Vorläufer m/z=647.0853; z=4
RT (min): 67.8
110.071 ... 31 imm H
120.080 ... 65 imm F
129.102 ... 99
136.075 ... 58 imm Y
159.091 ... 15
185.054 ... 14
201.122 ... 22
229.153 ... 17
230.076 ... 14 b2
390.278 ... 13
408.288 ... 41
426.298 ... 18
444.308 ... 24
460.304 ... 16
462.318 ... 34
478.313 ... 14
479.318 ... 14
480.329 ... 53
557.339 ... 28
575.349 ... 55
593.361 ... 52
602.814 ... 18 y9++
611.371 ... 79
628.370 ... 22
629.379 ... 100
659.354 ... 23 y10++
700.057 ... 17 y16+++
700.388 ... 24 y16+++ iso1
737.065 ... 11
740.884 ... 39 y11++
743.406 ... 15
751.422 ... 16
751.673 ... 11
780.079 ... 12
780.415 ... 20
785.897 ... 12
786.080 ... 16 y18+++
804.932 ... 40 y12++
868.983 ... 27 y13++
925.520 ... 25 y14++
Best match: DNEETFLKKYLYEIARRHPY (90%)
Calculated monoisotopic mass: 2584.3074 Da | Mass error: +1.8 ppm | Share of listed intensity explained: 33% | Cleavages seen: 8 of 19 | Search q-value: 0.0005 | Observed mass: 2584.312 Da

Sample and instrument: Species of origin: Homo sapiens. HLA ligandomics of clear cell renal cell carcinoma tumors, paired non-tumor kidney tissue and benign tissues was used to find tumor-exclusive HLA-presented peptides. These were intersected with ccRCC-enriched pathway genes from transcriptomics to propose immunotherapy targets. Recorded for this sample: material: tumor tissue; clinical group: clear cell renal cell carcinoma; extract: HLA class II peptides (Tü39 and L243 immunoprecipitation). No protease was added before measurement. Instrument: LTQ Orbitrap (fragmentation by HCD).